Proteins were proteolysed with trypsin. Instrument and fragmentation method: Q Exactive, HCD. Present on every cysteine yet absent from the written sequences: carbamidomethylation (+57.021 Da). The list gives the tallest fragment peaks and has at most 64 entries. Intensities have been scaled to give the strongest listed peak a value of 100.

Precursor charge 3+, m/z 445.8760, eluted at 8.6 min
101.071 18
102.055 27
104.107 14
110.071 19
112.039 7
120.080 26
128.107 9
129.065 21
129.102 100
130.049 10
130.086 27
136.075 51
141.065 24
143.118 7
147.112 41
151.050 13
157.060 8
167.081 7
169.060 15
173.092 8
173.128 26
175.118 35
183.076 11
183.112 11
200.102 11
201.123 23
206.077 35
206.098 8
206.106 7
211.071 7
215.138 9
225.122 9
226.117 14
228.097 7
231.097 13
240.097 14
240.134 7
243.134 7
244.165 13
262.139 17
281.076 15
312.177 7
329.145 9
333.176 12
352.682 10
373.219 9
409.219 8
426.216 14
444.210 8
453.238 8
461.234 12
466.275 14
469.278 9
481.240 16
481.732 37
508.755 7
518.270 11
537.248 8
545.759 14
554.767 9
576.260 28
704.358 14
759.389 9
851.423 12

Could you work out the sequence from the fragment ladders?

A neutral mass of 1334.606 Da follows from the precursor at m/z 445.8760 with charge 3+.

The y-ion series, read from the C-terminus, with a start of 19.018 (water plus a proton):
y1 147.112: +128.094 = K
y2 262.139: +115.027 = D
y3 333.176: +71.037 = A
y4 461.234: +128.058 = Q
y5 576.260: +115.026 = D
y6 704.358: +128.098 = K
y7 851.423: +147.065 = F
The last y ion falls 484.19 short of MH+, which corresponds to a stretch that the mass alone does not identify

Take a proton (1.007) as the start and read the b series from the N-terminus:
b1 157.060: +156.053 = N with the terminal +42.01
b2 228.097: +71.037 = A

Given the precursor mass, the b ion at 228.097 and the y ion at 851.423 break bonds that are 257.10 apart: possibly A + W, or C(+57.02) + P, or E + Q (order not shown)

Reading, N- to C-terminus: [Acetyl]-NA<257.10>FKDQADK (unresolved stretches are given as masses).

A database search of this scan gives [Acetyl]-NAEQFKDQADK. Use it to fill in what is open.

- EQ: calculated 257.101, observed 257.10
Peptide mass: 1334.610 Da (calculated).

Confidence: 0.85
Peak annotations: 101.071 is immonium Q | 102.055 is immonium E | 120.080 is immonium F | 129.065 is a1 | 129.102 is y1-H2O | 130.086 is y1-NH3 | 147.112 is y1 | 157.060 is b1 | 200.102 is a2 | 211.071 is b2-NH3 | 228.097 is b2 | 262.139 is y2 | 329.145 is a3 | 333.176 is y3 | 352.682 is y6²⁺ | 426.216 is y7²⁺ | 444.210 is y4-NH3 | 461.234 is y4 | 481.240 is y8-H2O²⁺ | 481.732 is y8-NH3²⁺ | 545.759 is y9-H2O²⁺ | 554.767 is y9²⁺ | 576.260 is y5 | 704.358 is y6 | 851.423 is y7